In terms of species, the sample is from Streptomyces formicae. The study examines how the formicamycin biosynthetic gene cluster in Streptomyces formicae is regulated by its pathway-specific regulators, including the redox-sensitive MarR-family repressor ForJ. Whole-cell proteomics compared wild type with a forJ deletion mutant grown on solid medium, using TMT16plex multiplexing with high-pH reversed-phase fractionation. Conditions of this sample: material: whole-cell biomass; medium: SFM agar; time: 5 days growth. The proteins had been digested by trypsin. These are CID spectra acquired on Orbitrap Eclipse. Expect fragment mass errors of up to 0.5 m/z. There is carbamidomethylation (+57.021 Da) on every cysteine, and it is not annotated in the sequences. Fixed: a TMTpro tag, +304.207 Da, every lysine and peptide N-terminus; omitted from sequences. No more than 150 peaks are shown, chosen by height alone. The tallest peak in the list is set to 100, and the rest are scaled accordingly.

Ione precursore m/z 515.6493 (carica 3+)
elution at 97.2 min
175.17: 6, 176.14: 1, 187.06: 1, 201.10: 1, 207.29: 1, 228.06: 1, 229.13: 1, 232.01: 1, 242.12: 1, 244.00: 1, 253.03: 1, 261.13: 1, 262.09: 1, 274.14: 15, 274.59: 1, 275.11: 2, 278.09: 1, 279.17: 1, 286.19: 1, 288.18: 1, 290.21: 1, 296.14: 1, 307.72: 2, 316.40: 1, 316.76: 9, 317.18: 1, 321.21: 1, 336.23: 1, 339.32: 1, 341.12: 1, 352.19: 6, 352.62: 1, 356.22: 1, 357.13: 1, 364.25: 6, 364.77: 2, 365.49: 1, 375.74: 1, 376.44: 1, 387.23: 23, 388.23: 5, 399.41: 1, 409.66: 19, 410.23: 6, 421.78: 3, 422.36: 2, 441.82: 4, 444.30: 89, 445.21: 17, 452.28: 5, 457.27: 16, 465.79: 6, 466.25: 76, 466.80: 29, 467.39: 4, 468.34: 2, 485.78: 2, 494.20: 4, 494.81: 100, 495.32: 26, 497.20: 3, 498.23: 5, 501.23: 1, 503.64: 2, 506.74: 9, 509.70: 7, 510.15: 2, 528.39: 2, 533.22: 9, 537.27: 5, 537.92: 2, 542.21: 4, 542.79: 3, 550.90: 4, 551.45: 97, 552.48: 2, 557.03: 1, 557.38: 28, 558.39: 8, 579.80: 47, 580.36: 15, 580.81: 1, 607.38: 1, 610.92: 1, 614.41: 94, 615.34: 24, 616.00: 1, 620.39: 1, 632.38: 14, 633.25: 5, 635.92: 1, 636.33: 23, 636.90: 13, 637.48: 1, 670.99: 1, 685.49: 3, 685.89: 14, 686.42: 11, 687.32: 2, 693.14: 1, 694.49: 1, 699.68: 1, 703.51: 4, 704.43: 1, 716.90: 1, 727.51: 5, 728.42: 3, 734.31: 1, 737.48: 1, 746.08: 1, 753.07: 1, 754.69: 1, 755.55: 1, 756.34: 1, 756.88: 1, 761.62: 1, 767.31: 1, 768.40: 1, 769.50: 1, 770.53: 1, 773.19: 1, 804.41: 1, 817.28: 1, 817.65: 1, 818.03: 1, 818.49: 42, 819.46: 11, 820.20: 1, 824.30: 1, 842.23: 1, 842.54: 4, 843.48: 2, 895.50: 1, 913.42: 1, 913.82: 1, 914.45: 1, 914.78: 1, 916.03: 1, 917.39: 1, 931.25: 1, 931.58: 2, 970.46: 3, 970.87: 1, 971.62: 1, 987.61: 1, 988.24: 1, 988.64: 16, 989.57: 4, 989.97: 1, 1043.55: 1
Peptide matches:
#1 DLVADLGIGLVR (0.99)
Molecular formula: C63[13C]7H122N16[15N]2O20; Precursor error: +0.2 ppm; Matched intensity: 76%; Taxon: Streptomyces formicae
Peak identities: 175.17 [y1+], 274.14 [y2+], 387.23 [y3+], 444.30 [y4+], 557.38 [y5+], 614.41 [y6+], 307.72 [y6++], 727.51 [y7+], 364.25 [y7++], 842.54 [y8+], 421.78 [y8++], 506.74 [y10++], 533.22 [b2+], 632.38 [b3+], 316.76 [b3++], 703.51 [b4+], 818.49 [b5+], 931.58 [b6+], 466.25 [b6++], 988.64 [b7+], 494.81 [b7++], 551.45 [b8++], 579.80 [b9++], 636.33 [b10++], 685.89 [b11++], 685.49 [b4-H2O+], 485.78 [b7-H2O++], 457.27 [y9++ or b6-H2O++], 388.23 [y3+ isotope], 445.21 [y4+ isotope], 558.39 [y5+ isotope], 615.34 [y6+ isotope], 633.25 [b3+ isotope], 704.43 [b4+ isotope], 728.42 [y7+ isotope], 819.46 [b5+ isotope], 843.48 [y8+ isotope], 989.57 [b7+ isotope]